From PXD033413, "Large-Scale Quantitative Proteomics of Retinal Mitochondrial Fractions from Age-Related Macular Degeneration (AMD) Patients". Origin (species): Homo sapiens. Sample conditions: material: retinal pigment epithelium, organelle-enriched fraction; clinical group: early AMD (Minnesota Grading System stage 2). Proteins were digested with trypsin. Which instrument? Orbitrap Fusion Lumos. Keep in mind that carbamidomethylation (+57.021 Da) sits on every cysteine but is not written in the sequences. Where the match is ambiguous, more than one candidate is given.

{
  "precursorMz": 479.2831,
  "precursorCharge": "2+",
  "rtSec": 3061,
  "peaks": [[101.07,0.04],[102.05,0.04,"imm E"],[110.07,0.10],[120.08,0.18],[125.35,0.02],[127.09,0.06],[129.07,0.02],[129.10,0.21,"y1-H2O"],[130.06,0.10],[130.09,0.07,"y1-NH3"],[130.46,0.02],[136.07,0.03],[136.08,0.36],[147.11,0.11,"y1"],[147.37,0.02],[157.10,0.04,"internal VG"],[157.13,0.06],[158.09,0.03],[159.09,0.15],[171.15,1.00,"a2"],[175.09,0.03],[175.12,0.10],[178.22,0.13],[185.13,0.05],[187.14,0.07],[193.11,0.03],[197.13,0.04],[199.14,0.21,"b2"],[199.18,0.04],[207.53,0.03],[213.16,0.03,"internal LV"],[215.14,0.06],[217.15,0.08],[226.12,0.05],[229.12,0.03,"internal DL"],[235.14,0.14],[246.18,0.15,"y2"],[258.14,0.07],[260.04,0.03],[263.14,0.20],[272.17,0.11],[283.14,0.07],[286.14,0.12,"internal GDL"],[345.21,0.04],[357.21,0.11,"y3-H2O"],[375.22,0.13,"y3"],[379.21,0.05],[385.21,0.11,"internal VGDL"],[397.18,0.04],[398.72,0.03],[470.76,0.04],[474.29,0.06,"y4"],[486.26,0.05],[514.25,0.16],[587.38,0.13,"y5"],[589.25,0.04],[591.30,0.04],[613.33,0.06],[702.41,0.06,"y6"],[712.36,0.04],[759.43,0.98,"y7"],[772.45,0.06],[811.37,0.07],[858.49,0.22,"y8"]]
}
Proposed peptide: VVGDLVEVK - likely / VVGDIVEVK - long shot
I/L variants: identical fragment masses.